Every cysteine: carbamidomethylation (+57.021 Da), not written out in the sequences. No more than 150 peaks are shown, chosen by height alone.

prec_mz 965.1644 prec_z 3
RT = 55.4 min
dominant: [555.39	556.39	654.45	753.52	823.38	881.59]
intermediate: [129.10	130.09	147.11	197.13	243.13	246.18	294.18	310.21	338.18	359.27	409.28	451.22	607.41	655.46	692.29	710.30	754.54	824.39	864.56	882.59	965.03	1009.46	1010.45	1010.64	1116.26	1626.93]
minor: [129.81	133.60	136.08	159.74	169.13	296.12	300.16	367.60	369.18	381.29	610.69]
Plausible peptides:
1. [Gln->pyro-Glu]-QPLEGSDLWSLNKEDTSEQVVPVLVK (0.90)
Monoisotopic mass: 2892.4757 Da; Mass error: -1.5 ppm; Share of listed intensity explained: 84%; Order taken from the database: Q1-E4, G5-D7, S10-E18, P22-V23
Peak assignments:
129.10 → y1-H2O
130.09 → y1-NH3
147.11 → y1
169.13 → internal VP-CO
197.13 → internal VP
243.13 → internal LE
246.18 → y2
294.18 → a3
300.16 → internal LEG
310.21 → internal PVL
359.27 → y3
409.28 → internal VPVL
451.22 → b4
555.39 → y5
556.39 → y5 iso1
654.45 → y6
655.46 → y6 iso1
692.29 → b7-H2O
710.30 → b7
753.52 → y7
823.38 → b8
824.39 → b8 iso1
864.56 → y8-NH3
881.59 → y8
882.59 → y8 iso1
1009.46 → b9

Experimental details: The sample derives from Homo sapiens. Enzymatic digestion was performed using trypsin. Ion dissociation was performed by HCD.